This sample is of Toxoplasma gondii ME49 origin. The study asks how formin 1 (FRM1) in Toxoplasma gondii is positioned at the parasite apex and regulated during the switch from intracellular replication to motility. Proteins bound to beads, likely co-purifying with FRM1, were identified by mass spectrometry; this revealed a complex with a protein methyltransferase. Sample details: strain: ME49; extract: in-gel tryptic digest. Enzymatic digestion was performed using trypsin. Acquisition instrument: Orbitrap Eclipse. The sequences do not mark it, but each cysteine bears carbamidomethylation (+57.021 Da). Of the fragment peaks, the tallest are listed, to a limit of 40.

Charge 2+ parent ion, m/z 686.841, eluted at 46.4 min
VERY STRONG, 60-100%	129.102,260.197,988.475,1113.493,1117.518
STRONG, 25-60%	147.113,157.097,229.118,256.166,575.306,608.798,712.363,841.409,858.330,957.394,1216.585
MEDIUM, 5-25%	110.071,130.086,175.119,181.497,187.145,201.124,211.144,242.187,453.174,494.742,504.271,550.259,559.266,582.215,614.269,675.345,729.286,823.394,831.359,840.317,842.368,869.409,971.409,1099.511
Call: GVVEFEHAEDLK (0.99)
Modifications: none
Monoisotopic mass: 1371.6670 Da
Bond coverage: 9 of 11
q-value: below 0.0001
Species: Toxoplasma gondii
Measured neutral mass: 1371.667 Da
Order not shown by the fragments: G1-V2, E9-D10
Annotated peaks: [(110.071, "immonium H"), (129.102, "a2"), (130.086, "y1-NH3"), (147.113, "y1"), (157.097, "b2"), (201.124, "internal-VE-CO"), (229.118, "internal-VE"), (242.187, "y2-H2O"), (256.166, "b3"), (260.197, "y2"), (453.174, "internal-HAED"), (494.742, "y8++"), (504.271, "y4"), (550.259, "y9-H2O++"), (559.266, "y9++"), (575.306, "y5"), (608.798, "y10++"), (712.363, "y6"), (823.394, "y7-H2O"), (841.409, "y7"), (869.409, "b8"), (988.475, "y8"), (1099.511, "y9-H2O"), (1113.493, "b10"), (1117.518, "y9"), (1216.585, "y10")]